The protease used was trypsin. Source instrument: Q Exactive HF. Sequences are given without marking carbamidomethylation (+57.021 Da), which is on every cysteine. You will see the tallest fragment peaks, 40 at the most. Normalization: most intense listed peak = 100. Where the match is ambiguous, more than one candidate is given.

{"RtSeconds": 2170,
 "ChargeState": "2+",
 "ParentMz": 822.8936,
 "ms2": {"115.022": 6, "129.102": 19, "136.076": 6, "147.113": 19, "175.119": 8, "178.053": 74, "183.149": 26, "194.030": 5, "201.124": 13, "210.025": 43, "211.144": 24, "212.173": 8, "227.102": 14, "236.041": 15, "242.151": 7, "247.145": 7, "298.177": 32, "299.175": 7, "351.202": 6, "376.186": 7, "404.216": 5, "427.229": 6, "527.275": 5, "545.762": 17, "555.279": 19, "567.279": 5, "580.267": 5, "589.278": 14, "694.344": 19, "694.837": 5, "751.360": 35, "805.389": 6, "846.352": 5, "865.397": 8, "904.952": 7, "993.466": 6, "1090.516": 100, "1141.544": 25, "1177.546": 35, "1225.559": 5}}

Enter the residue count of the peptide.
The peptide has 17 residues.

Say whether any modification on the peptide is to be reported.
None.

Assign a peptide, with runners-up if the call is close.
AGEPLSPGANPSYGAEK
Estimated confidence: 99%
Runners-up: -

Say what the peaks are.
129.10 is y1-18, 136.08 is Y immonium, 147.11 is y1, 183.15 is PL-28 internal, 201.12 is LS internal, 211.14 is PL internal, 227.10 is EP internal, 298.18 is PLS internal, 404.22 is y4, 545.76 is y11^2+, 555.28 is b6, 567.28 is y5, 580.27 is y12-18^2+, 589.28 is y12^2+, 694.34 is y14^2+, 751.36 is y7, 865.40 is y8, 993.47 is y10, 1090.52 is y11, 1177.55 is y12

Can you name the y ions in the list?
y1, y4, y5, y7, y8, y10, y11, y12 and y14.

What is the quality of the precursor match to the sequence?
Calculated m/z 822.8968 implies an error of -3.9 ppm.

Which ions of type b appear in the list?
b6.